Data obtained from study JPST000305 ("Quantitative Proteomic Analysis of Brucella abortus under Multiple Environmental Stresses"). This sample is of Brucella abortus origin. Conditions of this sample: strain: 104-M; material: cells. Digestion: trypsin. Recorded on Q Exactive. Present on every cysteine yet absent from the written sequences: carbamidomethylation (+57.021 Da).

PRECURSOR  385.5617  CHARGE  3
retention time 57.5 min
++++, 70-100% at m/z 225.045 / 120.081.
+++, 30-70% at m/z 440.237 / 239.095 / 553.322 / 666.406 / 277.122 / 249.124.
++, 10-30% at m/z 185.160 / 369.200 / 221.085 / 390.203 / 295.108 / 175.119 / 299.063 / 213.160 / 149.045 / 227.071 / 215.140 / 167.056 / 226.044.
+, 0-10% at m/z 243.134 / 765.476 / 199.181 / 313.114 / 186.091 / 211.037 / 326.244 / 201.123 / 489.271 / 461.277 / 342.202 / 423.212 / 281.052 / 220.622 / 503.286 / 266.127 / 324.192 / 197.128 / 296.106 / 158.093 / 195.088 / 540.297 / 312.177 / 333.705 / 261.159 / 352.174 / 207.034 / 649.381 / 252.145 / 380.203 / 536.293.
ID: FELVLLAGHR (confidence 99%)
PTMs: none; Molecular formula: C54H87N15O13; Mass error: +2.2 ppm; Bonds covered: 8 of 9; Protein's organism: Brucella abortus; Precursor neutral mass: 1153.663 Da; Order not fixed by the main ion series: F1-E2
Annotation:
F immonium 120.08
y1-NH3+ 158.09
y1+ 175.12
GH internal 195.09
LV internal 213.16
EL-CO internal 215.14
y4++ 220.62
EL internal 243.13
a2+ 249.12
AGH internal 266.13
b2+ 277.12
y2+ 312.18
ELV-H2O internal 324.19
LVL internal 326.24
y6++ 333.71
ELV internal 342.20
y3-NH3+ 352.17
y3+ 369.20
b3+ 390.20
y4-NH3+ 423.21
y4+ 440.24
a4+ 461.28
b4+ 489.27
y5-NH3+ 536.29
y5+ 553.32
y6-NH3+ 649.38
y6+ 666.41
y7+ 765.48